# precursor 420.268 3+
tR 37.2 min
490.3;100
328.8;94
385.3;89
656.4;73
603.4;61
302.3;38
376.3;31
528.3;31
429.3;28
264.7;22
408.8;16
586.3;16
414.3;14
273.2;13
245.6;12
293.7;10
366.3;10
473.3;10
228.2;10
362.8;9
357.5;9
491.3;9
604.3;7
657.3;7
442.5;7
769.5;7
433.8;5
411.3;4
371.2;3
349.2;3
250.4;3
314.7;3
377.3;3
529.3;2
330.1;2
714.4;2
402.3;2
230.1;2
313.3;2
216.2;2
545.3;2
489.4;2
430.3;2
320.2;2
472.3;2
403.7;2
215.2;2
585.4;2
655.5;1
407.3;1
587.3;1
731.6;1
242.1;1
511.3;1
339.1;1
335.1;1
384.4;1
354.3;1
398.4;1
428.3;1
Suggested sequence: (tmt)-AQVQLNK(tmt)
Probability correct: 99%
Not ruled out: nothing close
Chemical formula: C50[13C]8H101N13[15N]2O15 | Monoisotopic mass: 1257.7811 Da | Bond coverage: 5 of 6 | Measured neutral mass: 1257.782 Da
Labelled peaks:
- 245.6: y(2)^2
- 264.7: b(3)^2
- 273.2: a(1)
- 302.3: y(3)^2
- 328.8: b(4)^2
- 366.3: y(4)^2
- 376.3: y(1)
- 377.3: y(1) 13C
- 385.3: b(5)^2
- 411.3: b(2)-H2O
- 414.3: parent-H2O^3
- 429.3: b(2)
- 430.3: b(2) 13C
- 442.5: b(6)^2
- 473.3: y(2)-NH3
- 490.3: y(2)
- 491.3: y(2) 13C
- 528.3: b(3)
- 529.3: b(3) 13C
- 586.3: y(3)-NH3
- 587.3: y(3)-NH3 13C
- 603.4: y(3)
- 604.3: y(3) 13C
- 656.4: b(4)
- 657.3: b(4) 13C
- 714.4: y(4)-NH3
- 769.5: b(5)

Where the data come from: The biological material was derived from Homo sapiens. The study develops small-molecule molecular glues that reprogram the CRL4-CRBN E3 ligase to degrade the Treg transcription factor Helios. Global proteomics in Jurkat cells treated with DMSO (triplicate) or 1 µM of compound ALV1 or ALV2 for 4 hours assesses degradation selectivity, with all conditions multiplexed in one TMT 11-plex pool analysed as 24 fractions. Cleaved with trypsin. MS instrument: Orbitrap Fusion Lumos | fragmentation: CID. Fragment m/z values are accurate only to about 0.5.